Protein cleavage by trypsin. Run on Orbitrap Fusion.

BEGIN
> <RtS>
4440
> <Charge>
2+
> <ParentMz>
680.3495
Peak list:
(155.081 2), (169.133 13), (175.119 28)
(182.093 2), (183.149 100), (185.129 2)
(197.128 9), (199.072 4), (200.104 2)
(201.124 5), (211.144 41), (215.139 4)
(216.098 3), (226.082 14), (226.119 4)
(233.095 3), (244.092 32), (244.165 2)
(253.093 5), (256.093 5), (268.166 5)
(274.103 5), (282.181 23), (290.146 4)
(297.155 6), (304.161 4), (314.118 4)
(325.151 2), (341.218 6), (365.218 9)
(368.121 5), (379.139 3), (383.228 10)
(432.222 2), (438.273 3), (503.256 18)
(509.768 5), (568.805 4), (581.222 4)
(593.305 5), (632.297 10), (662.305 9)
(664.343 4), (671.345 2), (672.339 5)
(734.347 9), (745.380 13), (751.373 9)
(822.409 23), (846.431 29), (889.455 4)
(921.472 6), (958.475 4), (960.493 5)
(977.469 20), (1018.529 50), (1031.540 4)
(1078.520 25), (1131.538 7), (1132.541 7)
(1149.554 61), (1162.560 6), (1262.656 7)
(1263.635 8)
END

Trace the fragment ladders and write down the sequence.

The precursor m/z of 680.3495 at charge 2+ translates to a neutral mass of 1358.684 Da.

y ladder from the C-terminus, baseline water + proton = 19.018:
y1 175.119: +156.101 = R
y2 304.161: +129.042 = E
y3 432.222: +128.061 = Q
y4 503.256: +71.034 = A
y5 632.297: +129.041 = E
y6 745.380: +113.083 = L/I
y7 846.431: +101.051 = T
y8 977.469: +131.038 = M
y9 1078.520: +101.051 = T
y10 1149.554: +71.034 = A
Whole peptide (MH+) minus the last y ion: 210.14 = perhaps L/I + P (order unknown)

Starting from a proton (1.007), the b series reads from the N-terminus:
b2 211.144: +210.137 = perhaps L/I + P (order unknown)
b3 282.181: +71.037 = A
b4 383.228: +101.047 = T

These steps get as far as {210.137}ATMTLEAQER, leaving the gaps open. Mass does not tell L from I, so L stands for either.

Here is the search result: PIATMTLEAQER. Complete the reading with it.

210.137: PI, 210.137 by calculation
The peptide's calculated mass is 1358.686 Da.

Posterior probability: 99%
Fragment annotation: y_1 (175.119), a_2 (183.149), internal IA (185.129), internal TL-H2O (197.128), internal AQ (200.104), b_2 (211.144), internal TL (215.139), internal TM (233.095), b_3 (282.181), y_2 (304.161), b_4-H2O (365.218), b_4 (383.228), y_3 (432.222), y_4 (503.256), y_5 (632.297), parent-H2O++ (671.345), y_6 (745.380), y_7 (846.431), y_8 (977.469), y_9 (1078.520), y_10-H2O (1131.538), y_10-H2O M+1 (1132.541), y_10 (1149.554)